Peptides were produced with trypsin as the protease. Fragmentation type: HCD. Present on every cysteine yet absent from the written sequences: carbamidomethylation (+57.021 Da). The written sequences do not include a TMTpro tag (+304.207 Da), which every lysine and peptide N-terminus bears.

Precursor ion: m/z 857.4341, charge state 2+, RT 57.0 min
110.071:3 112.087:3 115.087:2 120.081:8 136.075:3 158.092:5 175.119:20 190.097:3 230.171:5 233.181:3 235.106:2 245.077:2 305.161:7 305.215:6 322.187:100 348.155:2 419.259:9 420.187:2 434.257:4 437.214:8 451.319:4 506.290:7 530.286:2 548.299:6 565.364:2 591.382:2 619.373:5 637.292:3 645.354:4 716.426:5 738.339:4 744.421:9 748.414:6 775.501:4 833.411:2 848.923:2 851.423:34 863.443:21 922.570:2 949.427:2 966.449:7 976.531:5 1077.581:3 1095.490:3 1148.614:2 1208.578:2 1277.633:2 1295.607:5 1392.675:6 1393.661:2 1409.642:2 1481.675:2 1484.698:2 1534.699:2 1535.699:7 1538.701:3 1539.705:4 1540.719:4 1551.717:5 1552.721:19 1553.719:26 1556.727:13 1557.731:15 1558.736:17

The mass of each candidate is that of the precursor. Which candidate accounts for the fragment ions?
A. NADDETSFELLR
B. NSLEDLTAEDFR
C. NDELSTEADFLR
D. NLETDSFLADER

Final answer: B, NSLEDLTAEDFR. b and y ions with a match: 3 for A, 19 for B, 5 for C and 3 for D.

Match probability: 99%
Interpreted peaks: {"175.12": "y1+", "322.19": "y2+", "437.21": "y3+", "637.29": "y5+", "738.34": "y6+", "851.42": "y7+", "966.45": "y8+", "1095.49": "y9+", "1208.58": "y10+", "1295.61": "y11+", "419.26": "b1+", "506.29": "b2+", "619.37": "b3+", "748.41": "b4+", "863.44": "b5+", "976.53": "b6+", "1077.58": "b7+", "1148.61": "b8+", "1392.68": "b10+", "158.09": "y1-NH3+", "305.16": "y2-NH3+", "420.19": "y3-NH3+", "833.41": "y7-H2O+", "949.43": "y8-NH3+", "591.38": "a3+", "848.92": "precursor-NH3++", "245.08": "internal ED", "112.09": "Imm-R-NH3", "120.08": "Imm-F", "305.22": "cleaved tag"}